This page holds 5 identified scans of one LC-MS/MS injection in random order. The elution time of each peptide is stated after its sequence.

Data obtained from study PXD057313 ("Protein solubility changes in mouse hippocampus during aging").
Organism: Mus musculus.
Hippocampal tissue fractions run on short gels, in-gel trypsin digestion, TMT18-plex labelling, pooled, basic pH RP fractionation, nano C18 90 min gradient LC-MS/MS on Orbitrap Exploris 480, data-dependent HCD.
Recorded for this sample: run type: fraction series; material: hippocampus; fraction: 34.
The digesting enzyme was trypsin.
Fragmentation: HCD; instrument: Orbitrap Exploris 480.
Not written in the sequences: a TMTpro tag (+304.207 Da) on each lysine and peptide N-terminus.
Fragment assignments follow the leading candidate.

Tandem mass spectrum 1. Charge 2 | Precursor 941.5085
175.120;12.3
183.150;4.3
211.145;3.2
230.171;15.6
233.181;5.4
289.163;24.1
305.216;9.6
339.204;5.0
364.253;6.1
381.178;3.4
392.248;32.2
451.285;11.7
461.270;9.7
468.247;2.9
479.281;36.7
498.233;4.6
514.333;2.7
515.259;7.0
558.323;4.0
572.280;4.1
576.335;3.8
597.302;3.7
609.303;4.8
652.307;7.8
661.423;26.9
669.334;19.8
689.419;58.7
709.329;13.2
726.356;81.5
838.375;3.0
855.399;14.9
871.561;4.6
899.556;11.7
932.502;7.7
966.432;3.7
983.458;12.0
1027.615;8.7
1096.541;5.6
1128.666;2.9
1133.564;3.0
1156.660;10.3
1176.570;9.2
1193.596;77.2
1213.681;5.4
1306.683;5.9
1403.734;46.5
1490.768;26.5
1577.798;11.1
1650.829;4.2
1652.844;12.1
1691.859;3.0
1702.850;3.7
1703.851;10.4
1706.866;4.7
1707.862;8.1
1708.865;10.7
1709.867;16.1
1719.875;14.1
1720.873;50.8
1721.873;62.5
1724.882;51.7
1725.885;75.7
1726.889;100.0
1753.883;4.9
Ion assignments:
175.12	y1 +R
289.16	y3 +GG
515.26	y5 +PE
572.28	y6 +G
669.33	y7 +P
726.36	y8 +G
855.40	y9 +E
983.46	y10 +Q
1096.54	y11 +L
1193.60	y12 +P
597.30	y12²⁺
1306.68	y13 +L
1403.73	y14 +P
1490.77	y15 +S
392.25	b1 +S
479.28	b2 +S
576.34	b3 +P
689.42	b4 +L
899.56	b6 +PL
1027.62	b7 +Q
1156.66	b8 +E
1213.68	b9 +G
498.23	y5-NH3
652.31	y7-NH3
709.33	y8-NH3
838.38	y9-NH3
966.43	y10-NH3
1176.57	y12-NH3
461.27	b2-H2O
558.32	b3-H2O
364.25	a1
451.29	a2
661.42	a4
871.56	a6
1128.67	a8
932.50	prec-H2O²⁺
183.15	internal PL-CO
211.15	internal PL
339.20	internal PLQ
381.18	internal PGPE
468.25	internal PLQE
305.22	intact tag
Sequence: SSPLPLQEGPGPEGGR
Posterior probability: 99%
tR = 87.9 min

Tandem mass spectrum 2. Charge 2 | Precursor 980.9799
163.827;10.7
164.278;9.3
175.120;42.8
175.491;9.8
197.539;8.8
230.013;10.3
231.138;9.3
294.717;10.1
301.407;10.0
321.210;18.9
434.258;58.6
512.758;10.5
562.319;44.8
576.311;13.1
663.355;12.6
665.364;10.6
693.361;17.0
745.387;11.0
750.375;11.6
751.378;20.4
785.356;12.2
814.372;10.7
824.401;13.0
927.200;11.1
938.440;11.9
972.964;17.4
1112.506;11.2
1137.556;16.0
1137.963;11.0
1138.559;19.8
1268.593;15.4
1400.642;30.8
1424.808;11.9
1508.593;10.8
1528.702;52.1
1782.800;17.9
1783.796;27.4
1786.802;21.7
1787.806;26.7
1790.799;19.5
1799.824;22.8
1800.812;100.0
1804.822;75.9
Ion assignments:
175.12	y1 +R
576.31	y6
750.38	y8 +SS
1137.56	y12
1268.59	y13 +M
434.26	b1 +E
562.32	b2 +Q
693.36	b3 +M
824.40	b4 +M
938.44	b5 +N
1112.51	b7 +SS
665.36	a3
1138.56	y12 isotope
Sequence: EQMMNSSVSSGSGSLR
Posterior probability: 99%
tR = 82.7 min

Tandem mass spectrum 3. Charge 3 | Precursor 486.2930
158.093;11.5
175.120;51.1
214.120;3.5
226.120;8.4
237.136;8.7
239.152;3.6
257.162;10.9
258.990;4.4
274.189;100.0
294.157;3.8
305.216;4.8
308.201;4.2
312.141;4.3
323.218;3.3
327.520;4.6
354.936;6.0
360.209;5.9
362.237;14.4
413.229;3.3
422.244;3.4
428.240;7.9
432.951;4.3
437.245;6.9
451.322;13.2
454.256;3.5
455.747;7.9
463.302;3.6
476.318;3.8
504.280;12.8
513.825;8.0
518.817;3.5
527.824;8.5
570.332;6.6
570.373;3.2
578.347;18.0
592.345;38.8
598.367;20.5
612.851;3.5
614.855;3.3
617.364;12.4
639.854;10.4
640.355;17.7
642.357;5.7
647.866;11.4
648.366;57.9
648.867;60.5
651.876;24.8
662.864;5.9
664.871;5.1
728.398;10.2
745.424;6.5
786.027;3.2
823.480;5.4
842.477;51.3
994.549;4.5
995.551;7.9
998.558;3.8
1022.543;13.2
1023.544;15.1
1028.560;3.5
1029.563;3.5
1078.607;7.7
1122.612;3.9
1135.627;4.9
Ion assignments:
175.12	y1 +R
274.19	y2 +V
504.28	y4 +TE
617.36	y5 +L
745.42	y6 +Q
842.48	y7 +P
362.24	b1 +G
308.20	b3²⁺ +PR
527.82	b7²⁺
592.35	b8²⁺ +E
158.09	y1-NH3
257.16	y2-NH3
728.40	y6-NH3
413.23	y7-NH3²⁺
1078.61	y9-NH3
598.37	b3-NH3
823.48	b5-NH3
518.82	b7-H2O²⁺
226.12	internal PQ
305.22	intact tag
Sequence: GPRPQLTEVR
Posterior probability: 99%
tR = 43.8 min

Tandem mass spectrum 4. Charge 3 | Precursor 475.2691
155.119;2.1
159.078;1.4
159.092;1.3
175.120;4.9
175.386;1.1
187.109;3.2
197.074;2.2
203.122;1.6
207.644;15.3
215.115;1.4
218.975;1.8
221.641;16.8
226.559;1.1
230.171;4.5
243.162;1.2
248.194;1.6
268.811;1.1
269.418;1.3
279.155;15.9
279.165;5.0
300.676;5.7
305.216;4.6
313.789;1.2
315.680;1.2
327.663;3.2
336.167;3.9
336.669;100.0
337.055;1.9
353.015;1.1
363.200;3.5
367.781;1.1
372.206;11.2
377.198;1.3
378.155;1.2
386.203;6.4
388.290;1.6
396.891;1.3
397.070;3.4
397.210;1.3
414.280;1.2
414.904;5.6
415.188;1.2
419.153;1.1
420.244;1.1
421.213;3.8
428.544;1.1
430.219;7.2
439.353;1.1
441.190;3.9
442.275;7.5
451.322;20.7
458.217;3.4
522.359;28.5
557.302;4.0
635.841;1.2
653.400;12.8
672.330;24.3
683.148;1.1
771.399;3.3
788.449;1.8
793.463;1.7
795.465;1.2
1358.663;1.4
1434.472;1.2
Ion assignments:
451.32	y1 +K
522.36	y2 +A
653.40	y3 +M
442.28	b1 +H
221.64	b1²⁺
557.30	b2 +D
279.16	b2²⁺
672.33	b3 +D
336.67	b3²⁺
771.40	b4 +V
386.20	b4²⁺
327.66	b3-H2O²⁺
377.20	b4-H2O²⁺
414.28	a1
305.22	intact tag
Sequence: HDDVMAK
Posterior probability: 99%
tR = 39.4 min

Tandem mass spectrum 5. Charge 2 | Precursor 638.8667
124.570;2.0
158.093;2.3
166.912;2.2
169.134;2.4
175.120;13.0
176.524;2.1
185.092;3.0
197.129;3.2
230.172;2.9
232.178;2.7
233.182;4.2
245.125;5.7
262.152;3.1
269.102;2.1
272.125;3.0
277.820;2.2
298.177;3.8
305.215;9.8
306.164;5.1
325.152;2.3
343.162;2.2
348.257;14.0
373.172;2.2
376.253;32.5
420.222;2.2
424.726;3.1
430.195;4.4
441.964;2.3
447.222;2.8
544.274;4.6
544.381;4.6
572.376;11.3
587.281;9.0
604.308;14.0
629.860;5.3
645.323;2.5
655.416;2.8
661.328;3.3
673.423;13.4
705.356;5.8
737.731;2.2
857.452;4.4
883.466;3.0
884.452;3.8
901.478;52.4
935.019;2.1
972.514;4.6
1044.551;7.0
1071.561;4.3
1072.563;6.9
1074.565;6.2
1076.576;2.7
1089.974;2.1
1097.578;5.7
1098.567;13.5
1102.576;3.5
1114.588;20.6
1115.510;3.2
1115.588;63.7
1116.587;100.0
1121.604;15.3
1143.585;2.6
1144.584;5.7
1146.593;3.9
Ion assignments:
175.12	y1 +R
262.15	y2 +S
420.22	y4 +SA
604.31	y6 +PS
705.36	y7 +T
901.48	y9 +PV
376.25	b1 +A
572.38	b3 +PV
673.42	b4 +T
158.09	y1-NH3
245.13	y2-NH3
587.28	y6-NH3
883.47	y9-H2O
884.45	y9-NH3
655.42	b4-H2O
348.26	a1
544.38	a3
629.86	prec-H2O²⁺
272.13	internal PSS
298.18	internal PVT
343.16	internal PSSA
373.17	internal TPSS
430.20	internal PSSAS
305.22	intact tag
Sequence: APVTPSSASR
Posterior probability: 99%
tR = 30.5 min